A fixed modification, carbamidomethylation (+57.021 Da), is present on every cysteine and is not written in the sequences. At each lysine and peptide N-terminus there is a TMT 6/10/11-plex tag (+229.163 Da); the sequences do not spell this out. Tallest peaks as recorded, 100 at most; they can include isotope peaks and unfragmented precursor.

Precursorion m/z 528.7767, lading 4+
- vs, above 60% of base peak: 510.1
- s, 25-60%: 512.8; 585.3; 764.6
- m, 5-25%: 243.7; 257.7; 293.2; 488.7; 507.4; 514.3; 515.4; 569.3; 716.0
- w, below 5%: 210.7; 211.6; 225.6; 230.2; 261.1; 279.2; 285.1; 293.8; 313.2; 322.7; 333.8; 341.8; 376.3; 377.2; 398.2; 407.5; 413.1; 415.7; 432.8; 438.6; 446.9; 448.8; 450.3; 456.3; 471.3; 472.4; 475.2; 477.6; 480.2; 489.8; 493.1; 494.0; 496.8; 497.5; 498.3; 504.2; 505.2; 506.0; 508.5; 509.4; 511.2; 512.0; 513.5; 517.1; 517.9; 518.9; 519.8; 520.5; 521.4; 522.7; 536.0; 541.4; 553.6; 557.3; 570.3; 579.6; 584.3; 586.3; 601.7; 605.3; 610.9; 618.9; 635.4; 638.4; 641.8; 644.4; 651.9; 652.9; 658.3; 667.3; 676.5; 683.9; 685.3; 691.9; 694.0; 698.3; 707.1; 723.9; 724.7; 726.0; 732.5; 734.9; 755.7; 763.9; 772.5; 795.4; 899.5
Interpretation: M[Oxidation]HAPPINM[Oxidation]ESVHMK (confident, 99%)
Modified residues: oxidation on M1 and oxidation on M8; Formula: C85[13C]8H152N22[15N]2O25S3; Calculated monoisotopic mass: 2111.0732 Da; Precursor mass error: +2.1 ppm; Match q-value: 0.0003; Source protein: Coatomer subunit delta (ARCN1, P48444); Position in protein: 264-277; Organism: Homo sapiens; Precursor neutral mass: 2111.078 Da; Order taken from the database: M1-H2, P5-I6, N7-V11
Ions assigned:
510.1	y11^3
764.6	y11^2
585.3	b3
716.0	y10^2
293.2	b3^2
514.3	b2
257.7	b2^2
507.4	y2
610.9	y8^2
586.3	b3+i
341.8	b4^2
376.3	y1
322.7	y3^2
508.5	y2+i
377.2	y1+i

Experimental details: Origin (species): Homo sapiens. Experimental condition: run type: fraction series; strain: Jurkat; material: cells; health: T-cell acute lymphoblastic leukemia cell line; time: 4 hours; tmt channels: vehicle (DMSO) x3, ALV1 1 µM, ALV2 1 µM; fraction: 4. The protease here was trypsin. Acquisition details: instrument Orbitrap Fusion Lumos, fragmentation CID. Fragment m/z values are accurate only to about 0.5.